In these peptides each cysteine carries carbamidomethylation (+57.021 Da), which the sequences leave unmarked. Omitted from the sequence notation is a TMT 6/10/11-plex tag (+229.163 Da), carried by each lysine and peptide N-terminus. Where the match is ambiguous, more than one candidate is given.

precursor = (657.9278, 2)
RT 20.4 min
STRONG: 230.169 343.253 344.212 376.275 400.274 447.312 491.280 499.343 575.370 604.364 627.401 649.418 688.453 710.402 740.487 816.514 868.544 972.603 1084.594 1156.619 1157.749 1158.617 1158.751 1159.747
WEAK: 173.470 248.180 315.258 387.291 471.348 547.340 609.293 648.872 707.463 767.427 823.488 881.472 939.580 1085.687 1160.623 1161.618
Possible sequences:
1) LGVQLQAK [confident, 99%]
Formula: C54[13C]8H109N13[15N]2O15
Theoretical neutral mass: 1313.8437 Da
Precursor error: -2.0 ppm
Explained intensity: 51%
Bond coverage: 7 of 7
Taxon: Chaetomium thermophilum
Peaks accounted for: 376.28 is y1, 447.31 is y2, 575.37 is y3, 688.45 is y4, 816.51 is y5, 972.60 is y7, 343.25 is b1, 400.27 is b2, 499.34 is b3, 627.40 is b4, 740.49 is b5, 868.54 is b6, 939.58 is b7, 315.26 is a1, 471.35 is a3, 649.42 is precursor-17^2, 230.17 is intact tag

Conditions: The sample was sourced from Thermochaetoides thermophila. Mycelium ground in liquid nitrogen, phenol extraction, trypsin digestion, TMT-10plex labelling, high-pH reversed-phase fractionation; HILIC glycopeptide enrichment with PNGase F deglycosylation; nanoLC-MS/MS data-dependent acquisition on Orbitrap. The sample: strain: CGMCC 3.17990; material: mycelium; medium: CCM medium; time: 3 days growth; temperature: 30, 50 and 55 °C mixed in one TMT set; fraction: 7. The peptides come from proteins digested with trypsin. Spectra were acquired by HCD fragmentation; the instrument was Q Exactive Plus.